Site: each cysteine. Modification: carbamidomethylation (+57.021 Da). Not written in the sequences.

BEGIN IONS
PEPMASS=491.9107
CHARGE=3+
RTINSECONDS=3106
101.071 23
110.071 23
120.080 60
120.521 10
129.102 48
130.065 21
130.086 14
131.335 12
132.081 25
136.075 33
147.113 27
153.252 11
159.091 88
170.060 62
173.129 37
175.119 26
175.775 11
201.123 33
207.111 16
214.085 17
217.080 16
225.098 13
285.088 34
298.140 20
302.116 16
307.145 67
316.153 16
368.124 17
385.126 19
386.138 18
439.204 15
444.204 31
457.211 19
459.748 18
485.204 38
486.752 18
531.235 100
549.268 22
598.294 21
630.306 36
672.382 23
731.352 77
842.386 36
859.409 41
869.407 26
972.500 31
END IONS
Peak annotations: y1+ 147.113, y2+ 307.145, y3+ 444.204, y4+ 531.235, y5+ 630.306, y6+ 731.352, y7+ 859.409, y8+ 972.500, y8++ 486.752, b2+ 302.116, y1-H2O+ 129.102, y1-NH3+ 130.086, y7-NH3+ 842.386, internal-TV-CO 173.129, internal-TV 201.123, internal-SH 225.098, internal-DTV-H2O 298.140, internal-DTV 316.153, imm. Q 101.071, imm. H 110.071, imm. W 159.091
Putative peptide: WDTVLQTVSHCK
How sure: 99%
Formula: C64H100N18O20S
Calculated mass: 1472.7082 Da
Explained intensity: 57%
Bonds covered: 9 of 11
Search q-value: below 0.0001
Protein: WD40 repeat-containing protein SMU1 (TGME49_290850, A0A125YRT3)
Position in protein: 58-69
Precursor neutral mass: 1472.710 Da

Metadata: The sample comes from Toxoplasma gondii ME49. Sample conditions: strain: ME49; extract: in-gel tryptic digest. Proteins were digested with trypsin. Source instrument: Orbitrap Eclipse.